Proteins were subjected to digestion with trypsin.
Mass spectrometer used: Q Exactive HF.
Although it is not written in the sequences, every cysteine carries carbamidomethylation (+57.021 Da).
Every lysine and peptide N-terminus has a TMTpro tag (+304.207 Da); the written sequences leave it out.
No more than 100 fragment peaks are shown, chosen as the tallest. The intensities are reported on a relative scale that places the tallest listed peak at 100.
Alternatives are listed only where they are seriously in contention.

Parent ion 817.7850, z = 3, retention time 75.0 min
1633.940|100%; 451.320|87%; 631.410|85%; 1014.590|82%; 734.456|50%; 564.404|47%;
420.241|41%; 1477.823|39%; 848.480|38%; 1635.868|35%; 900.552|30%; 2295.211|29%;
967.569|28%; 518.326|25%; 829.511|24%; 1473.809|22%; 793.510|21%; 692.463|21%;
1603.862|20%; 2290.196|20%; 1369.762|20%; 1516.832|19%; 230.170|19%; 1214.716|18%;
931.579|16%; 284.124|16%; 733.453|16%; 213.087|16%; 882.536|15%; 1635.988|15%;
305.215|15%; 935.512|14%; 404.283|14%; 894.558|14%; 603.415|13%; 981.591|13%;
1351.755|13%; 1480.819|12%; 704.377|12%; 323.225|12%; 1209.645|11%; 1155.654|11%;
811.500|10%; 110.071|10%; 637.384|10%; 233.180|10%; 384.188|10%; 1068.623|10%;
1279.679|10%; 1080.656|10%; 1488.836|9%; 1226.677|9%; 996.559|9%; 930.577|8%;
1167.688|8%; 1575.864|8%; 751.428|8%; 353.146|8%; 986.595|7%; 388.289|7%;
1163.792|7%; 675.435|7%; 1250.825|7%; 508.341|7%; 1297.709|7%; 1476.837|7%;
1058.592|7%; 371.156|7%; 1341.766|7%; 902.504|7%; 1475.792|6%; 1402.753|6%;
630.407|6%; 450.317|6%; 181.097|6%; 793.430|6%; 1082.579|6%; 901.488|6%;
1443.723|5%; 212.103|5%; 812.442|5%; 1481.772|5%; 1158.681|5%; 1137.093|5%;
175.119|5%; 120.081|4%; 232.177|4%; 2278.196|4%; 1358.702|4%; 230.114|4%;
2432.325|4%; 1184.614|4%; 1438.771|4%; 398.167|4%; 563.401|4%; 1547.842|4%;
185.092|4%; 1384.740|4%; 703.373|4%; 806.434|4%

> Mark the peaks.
[(120.081, "imm(F)"), (305.215, "intact tag"), (398.167, "internal PNGE"), (420.241, "b1"), (451.320, "y1"), (637.384, "y3"), (751.428, "y4"), (793.430, "b8-H2O++"), (848.480, "y5"), (935.512, "y6"), (967.569, "b3"), (1080.656, "b4"), (1082.579, "y7"), (1167.688, "b5"), (1341.766, "a6"), (1351.755, "b6-H2O"), (1369.762, "b6"), (1488.836, "a7"), (1516.832, "b7"), (1575.864, "a8"), (1603.862, "b8")]

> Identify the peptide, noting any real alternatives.
DKDISW(ox)FSPNGEK
Estimated confidence: strong

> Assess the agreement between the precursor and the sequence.
Theoretical m/z 817.7827; mass error +2.8 ppm.

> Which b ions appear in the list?
b1, b3, b4, b5, b6, b7 and b8.